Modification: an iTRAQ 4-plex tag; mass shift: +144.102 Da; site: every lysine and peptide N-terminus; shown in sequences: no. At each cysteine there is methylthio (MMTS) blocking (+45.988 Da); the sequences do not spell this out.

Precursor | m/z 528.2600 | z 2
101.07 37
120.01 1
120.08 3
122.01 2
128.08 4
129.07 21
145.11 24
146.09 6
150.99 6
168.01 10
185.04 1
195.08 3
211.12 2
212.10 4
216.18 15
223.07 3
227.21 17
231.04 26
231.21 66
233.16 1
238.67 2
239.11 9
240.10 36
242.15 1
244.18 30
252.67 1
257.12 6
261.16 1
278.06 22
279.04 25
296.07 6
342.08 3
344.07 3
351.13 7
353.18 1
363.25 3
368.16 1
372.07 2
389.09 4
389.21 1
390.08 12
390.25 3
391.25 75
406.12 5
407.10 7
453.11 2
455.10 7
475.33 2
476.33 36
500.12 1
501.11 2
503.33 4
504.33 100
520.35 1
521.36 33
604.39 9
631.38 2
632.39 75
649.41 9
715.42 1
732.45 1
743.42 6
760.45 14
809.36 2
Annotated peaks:
| m/z | ion |
|---|---|
| 504.33 | b3 |
| 632.39 | b4 |
| 391.25 | b2 |
| 101.07 | immonium Q |
| 476.33 | a3 |
| 244.18 | b1 |
| 279.04 | y2-NH3 |
| 145.11 | intact tag |
| 278.06 | y2-H2O |
| 216.18 | a1 |
| 760.45 | b5 |
| 168.01 | y1 |
| 604.39 | a4 |
| 407.10 | y3-NH3 |
| 743.42 | b5-NH3 |
| 257.12 | QQ internal |
| 296.07 | y2 |
| 406.12 | y3-H2O |
| 363.25 | a2 |
| 120.08 | immonium F |
| 242.15 | LQ internal |
| 233.16 | FL-CO internal |
| 732.45 | a5 |
| 261.16 | FL internal |
Top hit: VFLQQQC 99%
PTMs: only the fixed ones
Calculated mass: 1054.5062 Da
Precursor mass error: -0.7 ppm
Backbone bonds with an ion: 6 of 6
Stretches of unproven order: none

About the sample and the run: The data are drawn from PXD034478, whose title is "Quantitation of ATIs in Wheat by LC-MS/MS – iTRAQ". Organisms in this study: Triticum aestivum and Triticum turgidum subsp. durum. Amylase/trypsin inhibitors (ATIs) were silenced in common wheat (Bobwhite, by RNAi) and durum wheat (Svevo, by CRISPR-Cas9 editing), and controls and silenced lines were compared by several LC-MS/MS quantitation approaches. In this iTRAQ dataset each durum or common wheat repetition combined the control cultivar (two channels) and one silenced line (two channels) in a 4-plex, fractionated into 12 high-pH fractions. Flour extracted with 50% 1-propanol/Tris/DTT (total extractable protein), acetone precipitation, trypsin digestion, iTRAQ 4-plex labelling, high-pH RP fractionation into 12 fractions, nanoLC on PepMap C18 with Q Exactive HF DDA. Experimental condition: material: wholemeal flour (grain); extract: total extractable protein (50% 1-propanol, Tris-HCl, DTT), tryptic peptides; itraq mix: control cultivar (114, 116) and ATI-silenced line (115, 117). Proteins were digested with trypsin. The peptides were measured on Q Exactive HF.